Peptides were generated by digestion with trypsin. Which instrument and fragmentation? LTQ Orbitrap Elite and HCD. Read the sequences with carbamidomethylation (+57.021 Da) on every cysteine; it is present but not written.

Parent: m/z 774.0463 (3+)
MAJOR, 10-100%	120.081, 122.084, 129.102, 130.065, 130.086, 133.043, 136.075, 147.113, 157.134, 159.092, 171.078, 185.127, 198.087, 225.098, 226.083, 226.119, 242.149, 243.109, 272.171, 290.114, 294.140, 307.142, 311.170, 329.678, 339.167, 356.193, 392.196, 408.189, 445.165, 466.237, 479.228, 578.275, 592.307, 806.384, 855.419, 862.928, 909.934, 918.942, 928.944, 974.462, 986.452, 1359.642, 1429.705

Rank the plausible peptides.
QNLQPQYQFRDYFIATCK - very strong

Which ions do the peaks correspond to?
{"y1": 147.113, "y2": 307.142, "y3": 408.189, "y4": 479.228, "y5": 592.307, "y12++": 806.384, "y14++": 918.942, "b2": 243.109, "b3": 356.193, "y1-H2O": 129.102, "y1-NH3": 130.086, "y2-NH3": 290.114, "y14-H2O++": 909.934, "y15-NH3++": 974.462, "b2-H2O": 225.098, "b2-NH3": 226.083, "b3-NH3": 339.167, "b4-H2O": 466.237, "int. IA-CO": 157.134, "int. IA": 185.127, "int. QP": 226.119, "int. LQ": 242.149, "immonium F": 120.081, "immonium C(cam)": 133.043, "immonium Y": 136.075}

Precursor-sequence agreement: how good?
Theory gives m/z 774.0442; the error is then +2.8 ppm.

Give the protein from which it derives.
Complement C1r subcomponent (C1R, P00736), residues 322 to 339.

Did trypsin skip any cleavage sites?
1 missed, following R10.